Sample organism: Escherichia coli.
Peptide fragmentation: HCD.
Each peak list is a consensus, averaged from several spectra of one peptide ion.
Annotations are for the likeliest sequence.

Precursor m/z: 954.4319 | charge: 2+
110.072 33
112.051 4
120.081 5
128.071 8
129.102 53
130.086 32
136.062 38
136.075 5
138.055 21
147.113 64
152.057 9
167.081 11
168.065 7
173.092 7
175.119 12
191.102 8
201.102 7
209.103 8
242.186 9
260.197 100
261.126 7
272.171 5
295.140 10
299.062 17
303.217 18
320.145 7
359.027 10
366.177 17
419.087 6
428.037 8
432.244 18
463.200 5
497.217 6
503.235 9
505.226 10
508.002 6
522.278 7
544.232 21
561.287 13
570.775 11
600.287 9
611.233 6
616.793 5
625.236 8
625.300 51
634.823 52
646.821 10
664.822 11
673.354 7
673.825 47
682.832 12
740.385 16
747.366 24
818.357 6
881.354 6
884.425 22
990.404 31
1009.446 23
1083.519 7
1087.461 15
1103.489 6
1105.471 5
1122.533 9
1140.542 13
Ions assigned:
110.072  imm. H
129.102  y1-H2O
130.086  y1-NH3
147.113  y1
209.103  internal-AH
242.186  y2-H2O
260.197  y2
432.244  y4
561.287  y5
570.775  y10++
625.300  b10-H3PO4++
634.823  y11++
747.366  y6
884.425  y7
1083.519  y9
1122.533  y10-H2O
1140.542  y10
Leading candidate: T[Phospho]IH[Phospho]KKGQAHWEGDIK (99%)
Modifications: phosphorylation on T1 and phosphorylation on H3
Elemental formula: C78H124N24O28P2
Theoretical neutral mass: 1906.8492 Da
Intensity explained: 49%
Taxon: Escherichia coli
Stretches of unproven order: T1-K4, Q7-A8, G12-D13